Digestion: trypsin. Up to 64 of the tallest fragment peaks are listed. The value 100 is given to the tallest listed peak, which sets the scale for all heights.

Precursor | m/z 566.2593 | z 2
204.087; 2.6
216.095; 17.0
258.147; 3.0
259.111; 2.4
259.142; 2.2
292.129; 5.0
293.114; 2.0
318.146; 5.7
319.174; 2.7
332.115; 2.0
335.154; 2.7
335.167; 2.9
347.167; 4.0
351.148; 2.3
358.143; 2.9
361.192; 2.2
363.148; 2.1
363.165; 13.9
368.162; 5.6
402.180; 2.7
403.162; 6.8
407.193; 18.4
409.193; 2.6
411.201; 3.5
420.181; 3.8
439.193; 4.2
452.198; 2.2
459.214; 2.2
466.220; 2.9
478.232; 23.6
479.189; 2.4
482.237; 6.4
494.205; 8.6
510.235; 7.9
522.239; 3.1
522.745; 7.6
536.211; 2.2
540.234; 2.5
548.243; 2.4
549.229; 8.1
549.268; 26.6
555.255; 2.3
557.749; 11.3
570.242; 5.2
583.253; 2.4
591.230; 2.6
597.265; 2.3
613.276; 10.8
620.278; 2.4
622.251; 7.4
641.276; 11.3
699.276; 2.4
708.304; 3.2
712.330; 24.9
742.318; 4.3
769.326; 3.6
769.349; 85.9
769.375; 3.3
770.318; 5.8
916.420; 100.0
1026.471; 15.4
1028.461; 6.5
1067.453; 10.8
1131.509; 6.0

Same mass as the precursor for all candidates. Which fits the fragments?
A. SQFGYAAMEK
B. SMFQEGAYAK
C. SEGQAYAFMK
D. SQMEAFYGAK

Which one? A, SQFGYAAMEK. Matched b and y ions per candidate: 11 for A, 2 for B, 1 for C and 3 for D.

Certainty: 0.99
Fragment ions:
  407.193 y3
  478.232 y4
  549.268 y5
  712.330 y6
  769.349 y7
  916.420 y8
  522.745 y9^2+
  216.095 b2
  363.165 b3
  420.181 b4
  583.253 b5
  258.147 y2-18
  1026.471 y9-18
  402.180 b4-18
  403.162 b4-17
  708.304 b7-17
  335.167 a3
  555.255 a5
  557.749 p-17^2+
  1131.509 p
  292.129 int(GYA)
  368.162 int(FGY)
  439.193 int(FGYA)